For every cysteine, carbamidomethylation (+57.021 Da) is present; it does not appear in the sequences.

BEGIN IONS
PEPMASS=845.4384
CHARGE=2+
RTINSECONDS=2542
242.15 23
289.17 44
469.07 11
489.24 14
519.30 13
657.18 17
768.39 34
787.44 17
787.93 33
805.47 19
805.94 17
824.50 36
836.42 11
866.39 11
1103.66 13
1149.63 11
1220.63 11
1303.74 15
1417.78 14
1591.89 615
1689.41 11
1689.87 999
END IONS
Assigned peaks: [(489.24, "y4"), (866.39, "y7"), (242.15, "b3"), (824.50, "b8"), (768.39, "y7-H3PO4"), (519.30, "y9-H3PO4++"), (1103.66, "b11-H3PO4"), (1303.74, "b13-H3PO4"), (1417.78, "b14-H3PO4"), (836.42, "precursor-H2O++"), (1689.87, "precursor")]
Best hit: AAVLAELRPLS(ph)AENR
How sure: strong
Not ruled out: none
PTMs: phosphorylation on S11 | Formula: C69H121N22O25P | Calculated mass: 1688.8611 Da | Error: +0.7 ppm | Bonds covered: 3 of 14 | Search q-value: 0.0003 | Precursor neutral mass: 1688.862 Da | Stretches of unproven order: A1-V3, L4-R8, P9-S11, A12-R15

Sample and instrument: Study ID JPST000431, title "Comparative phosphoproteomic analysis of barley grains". Recorded for this sample: organism: Hordeum vulgare; material: seed embryo; extract: phosphopeptide enrichment (HAMMOC). The proteins had been digested by trypsin. Which instrument? TripleTOF 5600.